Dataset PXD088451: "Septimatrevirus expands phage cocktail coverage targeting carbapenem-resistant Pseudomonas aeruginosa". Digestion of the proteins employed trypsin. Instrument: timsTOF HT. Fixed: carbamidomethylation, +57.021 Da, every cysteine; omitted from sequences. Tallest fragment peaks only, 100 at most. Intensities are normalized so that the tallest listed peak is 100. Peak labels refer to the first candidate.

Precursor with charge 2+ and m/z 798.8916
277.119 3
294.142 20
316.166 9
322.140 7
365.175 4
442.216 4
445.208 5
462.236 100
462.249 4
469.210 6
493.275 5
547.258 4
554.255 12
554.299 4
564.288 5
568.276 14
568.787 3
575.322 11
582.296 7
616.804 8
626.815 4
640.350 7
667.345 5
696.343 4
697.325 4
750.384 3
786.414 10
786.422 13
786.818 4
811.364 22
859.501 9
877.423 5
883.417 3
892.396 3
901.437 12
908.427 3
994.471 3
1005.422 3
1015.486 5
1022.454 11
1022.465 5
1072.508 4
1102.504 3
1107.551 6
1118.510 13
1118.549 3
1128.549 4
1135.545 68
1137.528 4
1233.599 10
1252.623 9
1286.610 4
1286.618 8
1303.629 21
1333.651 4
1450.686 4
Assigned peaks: y2 at 294.142, y3 at 365.175, y4 at 462.236, y5 at 575.322, y7 at 786.414, y8 at 901.437, y9 at 1015.486, y10 at 1128.549, b3 at 322.140, b4 at 469.210, b5 at 582.296, b6 at 696.343, b7 at 811.364, b8 at 908.427, b9 at 1022.454, b10 at 1135.545, b12 at 1303.629, b13 at 1450.686, y2-NH3 at 277.119, y4-NH3 at 445.208, y8-H2O at 883.417, b5-H2O at 564.288, b9-NH3 at 1005.422, b10-NH3 at 1118.510, b12-NH3 at 1286.610, a5 at 554.299, a10 at 1107.551, internal-PAF at 316.166, internal-PNLPA at 493.275, internal-PNLPAF at 640.350
Interpretation: TYGFLNDPNLPAFQ [firm]
PTMs: none; Molecular formula: C75H105N17O22; Intensity explained: 72%; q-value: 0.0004; Precursor neutral mass: 1595.769 Da; Termini: one end was not made by the enzyme; Order taken from the database: T1-G3